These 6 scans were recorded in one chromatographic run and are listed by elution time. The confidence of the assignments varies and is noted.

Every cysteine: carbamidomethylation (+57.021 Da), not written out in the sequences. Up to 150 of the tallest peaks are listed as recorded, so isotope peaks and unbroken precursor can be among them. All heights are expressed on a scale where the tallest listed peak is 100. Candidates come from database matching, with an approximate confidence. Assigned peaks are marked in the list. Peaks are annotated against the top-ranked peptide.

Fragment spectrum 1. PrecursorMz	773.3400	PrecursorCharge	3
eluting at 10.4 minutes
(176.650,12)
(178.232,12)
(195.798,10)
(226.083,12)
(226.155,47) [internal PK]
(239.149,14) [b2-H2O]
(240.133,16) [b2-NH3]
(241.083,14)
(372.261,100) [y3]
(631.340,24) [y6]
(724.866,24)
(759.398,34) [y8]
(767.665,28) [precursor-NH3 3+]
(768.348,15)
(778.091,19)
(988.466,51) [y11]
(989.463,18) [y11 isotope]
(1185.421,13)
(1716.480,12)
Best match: QKANEEDEQEEGGDGASGDPKK
Probability: 60%
Could also be: none
Neutral mass: 2316.998 Da

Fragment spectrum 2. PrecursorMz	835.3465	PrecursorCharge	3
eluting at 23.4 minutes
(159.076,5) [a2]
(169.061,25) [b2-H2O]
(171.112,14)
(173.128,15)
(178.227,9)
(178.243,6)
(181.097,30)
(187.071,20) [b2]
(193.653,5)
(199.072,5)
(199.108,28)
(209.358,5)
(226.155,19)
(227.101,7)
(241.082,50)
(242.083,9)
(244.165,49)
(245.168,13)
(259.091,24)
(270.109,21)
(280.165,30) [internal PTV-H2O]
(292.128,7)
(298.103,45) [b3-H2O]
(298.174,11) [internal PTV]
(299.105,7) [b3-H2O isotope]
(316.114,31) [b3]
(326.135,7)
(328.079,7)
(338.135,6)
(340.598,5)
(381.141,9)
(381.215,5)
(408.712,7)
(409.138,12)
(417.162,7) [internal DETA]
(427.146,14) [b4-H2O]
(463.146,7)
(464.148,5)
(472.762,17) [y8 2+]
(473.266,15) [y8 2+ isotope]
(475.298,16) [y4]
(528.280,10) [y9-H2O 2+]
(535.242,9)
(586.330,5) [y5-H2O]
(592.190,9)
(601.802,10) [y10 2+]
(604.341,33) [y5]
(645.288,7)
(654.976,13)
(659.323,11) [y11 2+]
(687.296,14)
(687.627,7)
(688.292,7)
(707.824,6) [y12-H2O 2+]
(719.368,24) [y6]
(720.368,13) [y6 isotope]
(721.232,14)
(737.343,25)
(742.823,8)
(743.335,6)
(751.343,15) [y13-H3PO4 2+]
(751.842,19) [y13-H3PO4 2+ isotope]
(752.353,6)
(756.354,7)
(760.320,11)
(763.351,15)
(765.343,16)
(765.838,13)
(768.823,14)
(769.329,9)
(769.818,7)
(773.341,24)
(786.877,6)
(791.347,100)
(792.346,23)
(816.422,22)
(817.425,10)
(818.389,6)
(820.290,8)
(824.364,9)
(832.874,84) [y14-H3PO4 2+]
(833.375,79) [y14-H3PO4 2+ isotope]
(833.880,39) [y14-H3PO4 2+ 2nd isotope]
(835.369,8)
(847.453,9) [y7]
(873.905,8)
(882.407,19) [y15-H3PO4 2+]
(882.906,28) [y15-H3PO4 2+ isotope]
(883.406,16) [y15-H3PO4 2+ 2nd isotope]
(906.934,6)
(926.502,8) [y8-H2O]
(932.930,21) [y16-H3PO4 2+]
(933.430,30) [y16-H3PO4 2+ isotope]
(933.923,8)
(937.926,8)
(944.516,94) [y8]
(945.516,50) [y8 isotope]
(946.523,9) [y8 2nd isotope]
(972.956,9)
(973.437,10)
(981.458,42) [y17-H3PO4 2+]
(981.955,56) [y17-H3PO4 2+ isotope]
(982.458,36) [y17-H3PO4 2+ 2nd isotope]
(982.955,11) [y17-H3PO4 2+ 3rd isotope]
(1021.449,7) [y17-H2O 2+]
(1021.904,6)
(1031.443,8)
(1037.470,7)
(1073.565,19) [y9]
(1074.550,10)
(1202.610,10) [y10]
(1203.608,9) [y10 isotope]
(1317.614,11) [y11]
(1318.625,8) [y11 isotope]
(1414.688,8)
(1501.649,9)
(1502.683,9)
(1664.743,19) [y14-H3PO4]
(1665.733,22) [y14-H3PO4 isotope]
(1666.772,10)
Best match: EGEEPTVYS(ph)DDEEPKDETARK
Probability: 90%
Could also be: none
Neutral mass: 2503.018 Da

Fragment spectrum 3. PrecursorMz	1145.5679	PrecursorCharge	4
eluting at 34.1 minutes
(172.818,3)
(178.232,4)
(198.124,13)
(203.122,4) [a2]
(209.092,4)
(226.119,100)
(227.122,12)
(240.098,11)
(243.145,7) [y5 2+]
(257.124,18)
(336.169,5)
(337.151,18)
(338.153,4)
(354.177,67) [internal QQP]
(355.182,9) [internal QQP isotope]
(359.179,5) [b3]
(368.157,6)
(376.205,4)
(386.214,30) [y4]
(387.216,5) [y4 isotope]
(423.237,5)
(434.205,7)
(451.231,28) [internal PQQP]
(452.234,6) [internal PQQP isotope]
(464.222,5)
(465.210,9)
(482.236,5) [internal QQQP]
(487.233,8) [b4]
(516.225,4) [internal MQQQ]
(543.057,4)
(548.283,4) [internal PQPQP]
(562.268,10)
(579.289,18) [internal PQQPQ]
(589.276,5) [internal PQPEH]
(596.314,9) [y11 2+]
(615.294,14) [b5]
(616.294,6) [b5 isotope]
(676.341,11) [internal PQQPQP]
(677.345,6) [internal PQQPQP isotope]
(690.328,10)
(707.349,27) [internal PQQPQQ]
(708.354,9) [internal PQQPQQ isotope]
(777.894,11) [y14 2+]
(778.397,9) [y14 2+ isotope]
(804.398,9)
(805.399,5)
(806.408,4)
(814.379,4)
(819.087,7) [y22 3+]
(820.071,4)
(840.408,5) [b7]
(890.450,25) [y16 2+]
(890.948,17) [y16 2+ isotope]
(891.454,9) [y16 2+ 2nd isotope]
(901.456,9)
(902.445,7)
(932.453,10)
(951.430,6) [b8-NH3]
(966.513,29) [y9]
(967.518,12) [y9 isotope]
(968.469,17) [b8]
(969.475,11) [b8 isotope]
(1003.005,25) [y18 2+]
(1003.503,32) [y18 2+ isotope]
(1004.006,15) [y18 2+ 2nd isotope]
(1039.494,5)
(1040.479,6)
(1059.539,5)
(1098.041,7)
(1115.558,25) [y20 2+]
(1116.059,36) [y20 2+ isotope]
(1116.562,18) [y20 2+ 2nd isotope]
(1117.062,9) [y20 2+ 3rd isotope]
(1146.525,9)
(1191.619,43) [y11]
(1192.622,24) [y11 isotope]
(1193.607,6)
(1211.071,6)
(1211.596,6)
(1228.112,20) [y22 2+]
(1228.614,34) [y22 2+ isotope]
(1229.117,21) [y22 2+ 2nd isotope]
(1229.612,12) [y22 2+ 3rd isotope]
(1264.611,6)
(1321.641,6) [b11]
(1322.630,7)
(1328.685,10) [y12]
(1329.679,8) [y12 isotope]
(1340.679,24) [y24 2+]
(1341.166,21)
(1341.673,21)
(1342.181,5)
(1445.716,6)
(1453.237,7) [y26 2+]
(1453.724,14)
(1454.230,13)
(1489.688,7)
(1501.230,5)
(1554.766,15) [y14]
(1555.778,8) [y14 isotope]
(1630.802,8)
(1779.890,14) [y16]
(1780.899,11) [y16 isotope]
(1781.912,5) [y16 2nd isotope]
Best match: VMQQQPQQPQQPQQPQPQPQPQPQPQPEHPQPQQQVPGGR
Probability: 90%
Could also be: none
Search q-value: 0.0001; Neutral mass: 4578.242 Da

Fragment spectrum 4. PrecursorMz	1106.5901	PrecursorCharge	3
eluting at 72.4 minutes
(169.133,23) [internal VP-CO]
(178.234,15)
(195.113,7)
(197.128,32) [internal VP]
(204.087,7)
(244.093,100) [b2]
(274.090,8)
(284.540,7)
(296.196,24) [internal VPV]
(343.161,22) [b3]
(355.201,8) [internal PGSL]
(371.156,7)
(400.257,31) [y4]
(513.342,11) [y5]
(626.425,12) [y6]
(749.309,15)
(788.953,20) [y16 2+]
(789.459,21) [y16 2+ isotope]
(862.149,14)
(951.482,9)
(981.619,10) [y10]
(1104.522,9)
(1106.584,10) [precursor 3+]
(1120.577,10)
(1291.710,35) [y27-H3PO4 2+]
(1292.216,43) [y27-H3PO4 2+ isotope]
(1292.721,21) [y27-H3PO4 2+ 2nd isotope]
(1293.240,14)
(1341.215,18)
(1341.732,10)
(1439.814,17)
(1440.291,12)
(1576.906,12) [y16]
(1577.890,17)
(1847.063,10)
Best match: DQVPVVPGSLKGQS(ph)PTAPGPTKDQGAVLLGPVK
Probability: 65%
Could also be: DQVPVVPGS(ph)LKGQSPTAPGPTKDQGAVLLGPVK (15%); DQVPVVPGSLKGQSPT(ph)APGPTKDQGAVLLGPVK (5%)
Positional isomers that this scan does not fully resolve.
Neutral mass: 3316.748 Da

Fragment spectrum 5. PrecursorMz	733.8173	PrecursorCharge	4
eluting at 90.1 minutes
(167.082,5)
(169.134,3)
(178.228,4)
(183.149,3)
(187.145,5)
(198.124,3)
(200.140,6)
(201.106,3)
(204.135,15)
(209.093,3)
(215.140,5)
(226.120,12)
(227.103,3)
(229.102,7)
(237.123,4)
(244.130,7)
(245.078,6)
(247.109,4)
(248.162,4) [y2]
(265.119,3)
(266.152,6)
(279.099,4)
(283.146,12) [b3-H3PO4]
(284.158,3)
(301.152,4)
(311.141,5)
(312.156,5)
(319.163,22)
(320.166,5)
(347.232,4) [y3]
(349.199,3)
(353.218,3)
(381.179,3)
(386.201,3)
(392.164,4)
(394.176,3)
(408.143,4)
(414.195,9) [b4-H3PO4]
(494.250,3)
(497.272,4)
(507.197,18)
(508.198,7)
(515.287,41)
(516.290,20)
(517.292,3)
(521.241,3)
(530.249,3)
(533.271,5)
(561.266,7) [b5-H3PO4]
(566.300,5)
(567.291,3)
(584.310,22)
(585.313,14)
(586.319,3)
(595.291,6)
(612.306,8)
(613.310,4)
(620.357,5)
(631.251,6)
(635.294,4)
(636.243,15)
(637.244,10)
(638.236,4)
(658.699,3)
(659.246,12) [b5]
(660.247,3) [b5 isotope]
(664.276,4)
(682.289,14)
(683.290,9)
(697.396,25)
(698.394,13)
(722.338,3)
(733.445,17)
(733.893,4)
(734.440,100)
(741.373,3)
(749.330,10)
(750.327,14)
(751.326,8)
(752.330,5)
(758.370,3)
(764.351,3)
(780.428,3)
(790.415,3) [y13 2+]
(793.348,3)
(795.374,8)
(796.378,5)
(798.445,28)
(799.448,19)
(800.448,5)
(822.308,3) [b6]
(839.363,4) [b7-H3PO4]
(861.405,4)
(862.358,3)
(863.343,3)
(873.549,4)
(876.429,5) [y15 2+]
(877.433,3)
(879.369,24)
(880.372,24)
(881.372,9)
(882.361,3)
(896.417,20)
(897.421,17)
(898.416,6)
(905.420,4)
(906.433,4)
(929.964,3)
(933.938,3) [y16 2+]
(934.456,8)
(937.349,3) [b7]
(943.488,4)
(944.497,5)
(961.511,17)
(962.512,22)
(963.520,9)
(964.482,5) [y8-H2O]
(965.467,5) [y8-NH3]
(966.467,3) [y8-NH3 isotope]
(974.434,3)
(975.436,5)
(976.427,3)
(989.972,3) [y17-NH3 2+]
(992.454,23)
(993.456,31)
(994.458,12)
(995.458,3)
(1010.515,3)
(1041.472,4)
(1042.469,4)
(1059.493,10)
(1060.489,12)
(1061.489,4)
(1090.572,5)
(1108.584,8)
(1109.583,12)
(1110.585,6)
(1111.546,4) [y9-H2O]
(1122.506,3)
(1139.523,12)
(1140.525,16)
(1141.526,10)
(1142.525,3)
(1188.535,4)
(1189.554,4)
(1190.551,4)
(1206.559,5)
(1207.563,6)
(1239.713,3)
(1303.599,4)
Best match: RGS(ph)MFYDEDGDLAHEFYEETIVTK
Probability: 85%
Could also be: none
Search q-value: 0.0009; Neutral mass: 2931.240 Da

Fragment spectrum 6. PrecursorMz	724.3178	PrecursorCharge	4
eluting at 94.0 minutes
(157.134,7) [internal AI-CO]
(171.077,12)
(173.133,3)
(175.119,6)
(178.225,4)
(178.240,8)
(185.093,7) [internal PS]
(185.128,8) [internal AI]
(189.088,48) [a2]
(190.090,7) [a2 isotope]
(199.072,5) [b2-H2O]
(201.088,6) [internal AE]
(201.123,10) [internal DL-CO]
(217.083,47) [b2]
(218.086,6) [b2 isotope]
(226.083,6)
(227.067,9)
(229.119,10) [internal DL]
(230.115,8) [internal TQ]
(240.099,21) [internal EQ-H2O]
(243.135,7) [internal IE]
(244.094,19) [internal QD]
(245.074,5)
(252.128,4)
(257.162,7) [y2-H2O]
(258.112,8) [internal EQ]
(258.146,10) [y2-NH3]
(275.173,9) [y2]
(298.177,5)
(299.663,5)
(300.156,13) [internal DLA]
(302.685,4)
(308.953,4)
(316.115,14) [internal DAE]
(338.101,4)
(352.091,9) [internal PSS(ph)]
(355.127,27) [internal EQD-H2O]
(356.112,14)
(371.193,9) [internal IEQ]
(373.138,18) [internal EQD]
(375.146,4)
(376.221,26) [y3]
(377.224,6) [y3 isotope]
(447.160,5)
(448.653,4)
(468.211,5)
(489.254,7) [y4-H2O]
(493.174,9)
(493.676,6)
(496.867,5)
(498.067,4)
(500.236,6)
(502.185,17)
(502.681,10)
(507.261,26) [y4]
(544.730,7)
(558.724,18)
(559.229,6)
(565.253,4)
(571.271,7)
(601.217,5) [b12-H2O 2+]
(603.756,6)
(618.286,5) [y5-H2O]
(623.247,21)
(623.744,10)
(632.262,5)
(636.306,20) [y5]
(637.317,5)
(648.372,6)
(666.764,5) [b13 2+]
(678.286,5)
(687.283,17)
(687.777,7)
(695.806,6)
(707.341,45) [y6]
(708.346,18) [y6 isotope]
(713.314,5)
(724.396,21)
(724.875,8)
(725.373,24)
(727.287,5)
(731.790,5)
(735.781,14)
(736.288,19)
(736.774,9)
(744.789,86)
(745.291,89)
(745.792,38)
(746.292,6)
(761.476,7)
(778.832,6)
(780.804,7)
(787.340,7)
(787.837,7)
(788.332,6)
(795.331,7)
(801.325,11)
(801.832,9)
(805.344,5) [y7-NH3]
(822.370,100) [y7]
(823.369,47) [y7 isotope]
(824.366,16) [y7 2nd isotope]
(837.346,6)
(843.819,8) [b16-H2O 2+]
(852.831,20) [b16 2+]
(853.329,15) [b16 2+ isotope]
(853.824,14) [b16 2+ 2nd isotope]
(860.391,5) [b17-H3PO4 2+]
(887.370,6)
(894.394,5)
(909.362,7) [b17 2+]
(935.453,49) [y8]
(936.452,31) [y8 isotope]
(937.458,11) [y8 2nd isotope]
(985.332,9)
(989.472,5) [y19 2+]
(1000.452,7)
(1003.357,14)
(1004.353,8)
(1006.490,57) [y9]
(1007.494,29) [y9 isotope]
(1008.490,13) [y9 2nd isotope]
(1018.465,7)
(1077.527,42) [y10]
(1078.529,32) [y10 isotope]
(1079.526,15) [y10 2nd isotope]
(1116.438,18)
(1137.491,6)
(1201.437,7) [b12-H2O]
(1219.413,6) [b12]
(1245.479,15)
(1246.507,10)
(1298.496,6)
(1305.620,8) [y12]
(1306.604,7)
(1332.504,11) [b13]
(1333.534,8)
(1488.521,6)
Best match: SEPSS(ph)PDHGSSAIEQDLAALDAEMTQK
Probability: 40%
Could also be: SEPSSPDHGS(ph)SAIEQDLAALDAEMTQK (30%); SEPSSPDHGSS(ph)AIEQDLAALDAEMTQK (20%); SEPS(ph)SPDHGSSAIEQDLAALDAEMTQK (5%)
Positional isomers that this scan does not fully resolve.
Neutral mass: 2893.242 Da

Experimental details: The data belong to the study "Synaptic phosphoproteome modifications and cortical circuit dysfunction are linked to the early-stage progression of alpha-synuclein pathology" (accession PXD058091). Organism: Mus musculus. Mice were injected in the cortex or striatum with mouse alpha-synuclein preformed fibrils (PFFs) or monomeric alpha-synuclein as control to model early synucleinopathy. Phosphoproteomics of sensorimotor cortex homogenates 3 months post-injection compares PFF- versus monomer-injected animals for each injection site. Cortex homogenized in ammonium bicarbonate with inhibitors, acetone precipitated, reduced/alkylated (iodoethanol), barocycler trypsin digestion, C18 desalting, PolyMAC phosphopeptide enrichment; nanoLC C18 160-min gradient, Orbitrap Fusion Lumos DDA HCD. The proteins were cleaved with trypsin. Mass spectrometer: Orbitrap Fusion Lumos. Fragmentation method: HCD.